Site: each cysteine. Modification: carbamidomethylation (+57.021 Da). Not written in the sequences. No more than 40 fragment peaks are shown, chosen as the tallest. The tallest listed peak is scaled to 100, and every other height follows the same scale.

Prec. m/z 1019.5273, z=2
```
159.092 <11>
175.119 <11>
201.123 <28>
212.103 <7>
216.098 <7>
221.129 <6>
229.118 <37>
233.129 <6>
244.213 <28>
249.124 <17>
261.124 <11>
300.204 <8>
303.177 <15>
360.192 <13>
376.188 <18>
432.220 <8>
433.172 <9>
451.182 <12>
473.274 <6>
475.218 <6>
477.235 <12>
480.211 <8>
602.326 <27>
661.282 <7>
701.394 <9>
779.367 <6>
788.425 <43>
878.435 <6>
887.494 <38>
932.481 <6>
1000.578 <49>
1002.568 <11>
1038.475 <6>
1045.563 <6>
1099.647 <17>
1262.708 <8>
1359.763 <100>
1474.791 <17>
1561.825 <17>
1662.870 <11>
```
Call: DLFTSDPYVIVSVGIEQR
Probability correct: 99%
Other candidates: none
Formula: C92H144N22O30
Monoisotopic mass: 2037.0419 Da
Mass error: -0.9 ppm
Cleavages seen: 15 of 17
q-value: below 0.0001
From protein: C2 domain protein, putative (EHI_015290, C4M0W7)
Protein positions: 47-64
Precursor neutral mass: 2037.040 Da
Identified fragments: y1 (175.119), a2 (201.123), internal-FT-28 (221.129), b2 (229.118), internal-PY-28 (233.129), internal-FT (249.124), internal-PY (261.124), y2 (303.177), internal-PYV (360.192), b3 (376.188), y3 (432.220), internal-FTSD (451.182), internal-PYVI (473.274), internal-DPYV (475.218), b4 (477.235), y5 (602.326), b6-18 (661.282), y6 (701.394), y7 (788.425), y8 (887.494), y9 (1000.578), b9 (1038.475), y10 (1099.647), y11 (1262.708), y12 (1359.763), y13 (1474.791), y14 (1561.825), y15 (1662.870)

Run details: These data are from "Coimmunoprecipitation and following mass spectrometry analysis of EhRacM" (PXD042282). Species of origin: Entamoeba histolytica HM-1:IMSS. Sample conditions: strain: HM-1:IMSS; material: trophozoites; genotype: empty vector (pEhEx-HA mock); treatment: DSP crosslinking; medium: BIS medium; extract: anti-HA co-immunoprecipitation eluate. Protein digestion was performed with trypsin. These spectra were measured on Orbitrap Fusion Lumos.